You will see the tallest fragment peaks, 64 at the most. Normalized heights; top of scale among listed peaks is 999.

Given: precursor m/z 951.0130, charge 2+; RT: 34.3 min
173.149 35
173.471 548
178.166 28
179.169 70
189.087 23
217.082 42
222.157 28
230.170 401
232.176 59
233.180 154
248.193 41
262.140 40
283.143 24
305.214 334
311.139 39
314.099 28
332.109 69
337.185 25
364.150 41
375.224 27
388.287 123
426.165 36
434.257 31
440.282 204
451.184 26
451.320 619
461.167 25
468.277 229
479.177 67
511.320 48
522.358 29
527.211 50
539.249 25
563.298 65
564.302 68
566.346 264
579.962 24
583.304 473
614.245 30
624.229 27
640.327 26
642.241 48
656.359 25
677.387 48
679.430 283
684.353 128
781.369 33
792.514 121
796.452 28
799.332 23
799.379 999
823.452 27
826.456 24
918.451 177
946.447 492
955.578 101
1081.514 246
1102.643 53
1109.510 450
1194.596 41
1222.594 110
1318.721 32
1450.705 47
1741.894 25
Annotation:
799.38,b(4)
451.32,y(1)
946.45,b(5)
583.30,b(2)
1109.51,b(6)
305.21,cleaved tag
679.43,y(3)
566.35,y(2)
1081.51,a(6)
468.28,b(1)
440.28,a(1)
918.45,a(5)
684.35,b(3)
792.51,y(4)
1222.59,b(7)
955.58,y(5)
332.11,DTD internal
479.18,DTDF internal
1102.64,y(6)
527.21,TDFY internal
1450.71,b(9)
217.08,DT internal
1194.60,a(7)
364.15,TDF internal
311.14,FY internal
426.17,DFY internal
781.37,b(4)-18
1318.72,y(8)
314.10,DTD-18 internal
656.36,a(3)
539.25,DFYI internal
283.14,FY-28 internal
189.09,DT-28 internal
Candidates, best first:
- (+304.21)-YDTDFYILDK(+304.21) (confidence 0.99)
Elemental formula: C75[13C]14H133N17[15N]2O26
Precursor mass error: +1.8 ppm
Share of listed intensity explained: 73%
Backbone bonds with an ion: 9 of 9
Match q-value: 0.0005
Source protein: Aspartate--tRNA ligase, cytoplasmic (DPS1, P04802)
Protein positions: 438-447
Species: Saccharomyces cerevisiae
Observed mass: 1900.011 Da
Stretches of unproven order: none

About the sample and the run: Sample species: Saccharomyces cerevisiae. The protease used was trypsin. Frag. method: HCD.